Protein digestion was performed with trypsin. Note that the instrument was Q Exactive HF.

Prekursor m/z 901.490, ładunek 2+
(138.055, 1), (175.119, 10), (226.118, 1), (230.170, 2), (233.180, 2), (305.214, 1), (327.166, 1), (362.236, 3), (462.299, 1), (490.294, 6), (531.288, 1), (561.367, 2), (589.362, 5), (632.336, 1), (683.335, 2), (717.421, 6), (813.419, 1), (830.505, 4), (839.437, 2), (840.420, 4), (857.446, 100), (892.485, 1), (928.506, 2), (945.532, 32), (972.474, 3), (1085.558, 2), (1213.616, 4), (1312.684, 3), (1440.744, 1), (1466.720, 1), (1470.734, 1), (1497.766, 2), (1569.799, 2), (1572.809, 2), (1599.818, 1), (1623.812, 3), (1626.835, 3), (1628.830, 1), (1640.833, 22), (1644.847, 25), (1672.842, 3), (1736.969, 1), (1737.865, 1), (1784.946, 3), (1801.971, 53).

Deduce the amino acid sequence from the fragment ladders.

With m/z 901.490 and charge 2+, the precursor has a neutral mass of 1800.965 Da.

y ladder as read from the C-terminus, with water plus a proton (19.018) as the base:
y1 175.119: +156.101 = R
y 531.288: +356.169 = an unread stretch
y 632.336: +101.048 = T
y 857.446: +225.110 = a mass that would fit P + Q
y 972.474: +115.028 = D
y 1085.558: +113.084 = L/I
y 1213.616: +128.058 = Q
y 1312.684: +99.068 = V
y 1440.744: +128.060 = Q
From the last y ion to the whole peptide (MH+): 361.23 = G with the terminal +304.21

Reading the b ions from the N-terminus, with a proton (1.007) as the start:
b1 362.236: +361.229 = G with the terminal +304.21
b2 490.294: +128.058 = Q
b3 589.362: +99.068 = V
b4 717.421: +128.059 = Q
b5 830.505: +113.084 = L/I
b6 945.532: +115.027 = D

These singly charged ions give only part of the sequence: (+304.21)-GQVQLD(225.110 Da)T(356.169 Da)R. L = Leu or Ile.

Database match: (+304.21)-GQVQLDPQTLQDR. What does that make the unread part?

225.110 = PQ (calculated 225.111)
356.169 = LQD (calculated 356.170)
Its calculated mass is 1800.965 Da, and the precursor gives 1800.965.

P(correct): 99%
Labelled peaks: 857.446 (y7+), 1801.971 (p+), 945.532 (b6+), 175.119 (y1+), 717.421 (b4+), 490.294 (b2+), 589.362 (b3+), 830.505 (b5+), 840.420 (y7-NH3+), 1213.616 (y10+), 362.236 (b1+), 972.474 (y8+), 1312.684 (y11+), 1085.558 (y9+), 561.367 (a3+), 839.437 (y7-H2O+), 683.335 (int. PQTLQD), 928.506 (b6-NH3+), 305.214 (tag ion), 632.336 (y5+), 462.299 (a2+), 327.166 (int. PQT), 892.485 (p-H2O++), 531.288 (y4+), 1440.744 (y12+), 226.118 (int. PQ)